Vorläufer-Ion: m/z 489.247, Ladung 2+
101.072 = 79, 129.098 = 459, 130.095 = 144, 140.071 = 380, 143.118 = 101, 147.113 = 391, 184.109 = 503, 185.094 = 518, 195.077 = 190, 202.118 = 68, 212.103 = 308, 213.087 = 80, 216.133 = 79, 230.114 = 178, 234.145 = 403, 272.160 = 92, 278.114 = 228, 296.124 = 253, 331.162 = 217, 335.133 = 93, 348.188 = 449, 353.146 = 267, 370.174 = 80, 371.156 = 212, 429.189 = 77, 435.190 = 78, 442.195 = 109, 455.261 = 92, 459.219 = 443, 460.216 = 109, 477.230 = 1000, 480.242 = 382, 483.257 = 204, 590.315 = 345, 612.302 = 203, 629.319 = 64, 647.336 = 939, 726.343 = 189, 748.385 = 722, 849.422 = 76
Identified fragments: y1 +K 147.11, y2 +S 234.15, y3 +N 348.19, y4 +E 477.23, y5 +I 590.32, y6 +G 647.34, y7 +T 748.39, b2 +QT 230.11, b3 +T 331.16, y2-H2O 216.13, y4-H2O 459.22, b2-H2O 212.10, b2-NH3 213.09, b4-H2O 370.17, b4-NH3 371.16, b5-H2O 483.26, b6-H2O 612.30, b7-H2O 726.34, a1 101.07, a2 202.12, parent-H2O²⁺ 480.24, int. TGI 272.16
Sequence: QTTGIENSK, probability 0.99
Formula: C39H68N12O17; Theoretical neutral mass: 976.4825 Da; Backbone bonds with an ion: 7 of 8; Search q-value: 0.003; Measured neutral mass: 976.479 Da; Order not shown by the fragments: Q1-T2

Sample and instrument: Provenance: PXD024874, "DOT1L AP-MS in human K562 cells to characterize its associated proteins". Sample species: Homo sapiens. Sample details: strain: K562; material: nuclear extract; extract: co-immunoprecipitation. Protease used: trypsin. Data were collected on Q Exactive.